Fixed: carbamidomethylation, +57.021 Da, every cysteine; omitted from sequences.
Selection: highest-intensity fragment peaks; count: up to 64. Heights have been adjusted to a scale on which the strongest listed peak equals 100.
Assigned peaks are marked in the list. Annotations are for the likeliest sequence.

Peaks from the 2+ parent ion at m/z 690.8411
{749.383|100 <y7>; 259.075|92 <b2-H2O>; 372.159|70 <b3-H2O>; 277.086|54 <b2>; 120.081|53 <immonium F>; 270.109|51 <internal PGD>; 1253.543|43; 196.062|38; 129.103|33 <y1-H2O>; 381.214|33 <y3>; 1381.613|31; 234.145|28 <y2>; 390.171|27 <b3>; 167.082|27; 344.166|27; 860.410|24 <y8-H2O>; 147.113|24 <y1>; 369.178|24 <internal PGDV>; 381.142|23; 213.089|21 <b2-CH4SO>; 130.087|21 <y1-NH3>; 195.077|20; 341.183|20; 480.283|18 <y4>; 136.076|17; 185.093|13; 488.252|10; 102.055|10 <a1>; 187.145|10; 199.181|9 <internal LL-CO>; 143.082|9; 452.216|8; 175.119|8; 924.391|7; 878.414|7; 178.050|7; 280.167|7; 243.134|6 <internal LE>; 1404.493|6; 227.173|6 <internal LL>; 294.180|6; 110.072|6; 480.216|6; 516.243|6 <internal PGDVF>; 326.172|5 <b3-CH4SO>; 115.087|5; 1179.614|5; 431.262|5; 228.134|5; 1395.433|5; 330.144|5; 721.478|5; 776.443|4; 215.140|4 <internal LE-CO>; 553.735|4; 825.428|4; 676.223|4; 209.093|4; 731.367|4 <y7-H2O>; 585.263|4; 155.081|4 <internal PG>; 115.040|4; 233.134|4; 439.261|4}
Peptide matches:
- EM[+15.9949]LLEPGDVFSK	confident, 99%
Formula: C61H97N13O21S | Precursor error: +2.4 ppm | Matched intensity: 63% | Cleavages seen: 7 of 11 | Observed mass: 1379.668 Da

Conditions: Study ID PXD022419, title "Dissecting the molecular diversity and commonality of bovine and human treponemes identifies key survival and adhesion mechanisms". Conditions of this sample: material: cell pellet. The protease used was trypsin. MS used: Q Exactive.